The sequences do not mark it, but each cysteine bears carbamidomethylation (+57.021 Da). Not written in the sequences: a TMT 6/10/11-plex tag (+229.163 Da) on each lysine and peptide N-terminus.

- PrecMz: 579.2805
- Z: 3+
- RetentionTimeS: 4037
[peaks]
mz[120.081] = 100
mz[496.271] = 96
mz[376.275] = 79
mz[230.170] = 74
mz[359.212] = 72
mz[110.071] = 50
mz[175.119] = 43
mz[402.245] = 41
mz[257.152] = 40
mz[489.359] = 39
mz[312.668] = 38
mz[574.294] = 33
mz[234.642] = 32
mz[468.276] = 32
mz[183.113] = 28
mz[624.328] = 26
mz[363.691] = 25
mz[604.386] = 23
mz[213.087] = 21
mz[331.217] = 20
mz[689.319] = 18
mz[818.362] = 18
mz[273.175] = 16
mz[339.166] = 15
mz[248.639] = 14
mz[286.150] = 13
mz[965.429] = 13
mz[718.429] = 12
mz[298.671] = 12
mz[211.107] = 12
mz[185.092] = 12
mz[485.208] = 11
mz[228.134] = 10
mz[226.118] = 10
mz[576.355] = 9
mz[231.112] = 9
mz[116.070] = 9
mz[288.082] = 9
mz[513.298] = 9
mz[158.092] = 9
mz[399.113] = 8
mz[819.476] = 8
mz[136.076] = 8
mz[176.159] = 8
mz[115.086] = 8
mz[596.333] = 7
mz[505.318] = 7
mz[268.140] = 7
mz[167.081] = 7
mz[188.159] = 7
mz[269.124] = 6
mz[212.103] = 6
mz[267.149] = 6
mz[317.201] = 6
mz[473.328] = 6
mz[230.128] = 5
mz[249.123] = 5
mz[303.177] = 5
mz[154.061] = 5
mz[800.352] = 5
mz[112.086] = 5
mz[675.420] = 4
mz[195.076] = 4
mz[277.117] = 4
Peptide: EHQFFEDGDVQR (confident)
Modifications: only the fixed ones
Elemental formula: C73[13C]4H111N20[15N]O25
Calculated mass: 1734.8165 Da
Explained intensity: 58%
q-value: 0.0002
Protein match: Zinc finger protein 511 (ZNF511, Q8NB15)
Protein's organism: Homo sapiens
Residues whose order the peaks leave open: G8-D9
Ions assigned: imm(H) (110.071), imm(R-NH3) (112.086), imm(F) (120.081), y1-NH3 (158.092), y1 (175.119), VQ internal (228.134), whole tag (230.170), b2 2+ (248.639), FE-CO internal (249.123), FE internal (277.117), y2-NH3 (286.150), DGD internal (288.082), y2 (303.177), b3 2+ (312.668), a1 (331.217), b1 (359.212), y3 (402.245), a2 (468.276), b2 (496.271), y5 (574.294), a3 (596.333), b3 (624.328), y6 (689.319), y7-H2O (800.352), y7 (818.362), y8 (965.429)

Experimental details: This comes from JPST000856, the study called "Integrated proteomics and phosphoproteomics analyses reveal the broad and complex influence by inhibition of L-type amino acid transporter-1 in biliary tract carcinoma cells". The sample is from Homo sapiens. Experimental condition: strain: KKU-213; material: biliary tract cancer cells; extract: whole proteome. The digest was prepared with trypsin. Spectra were acquired on Q Exactive.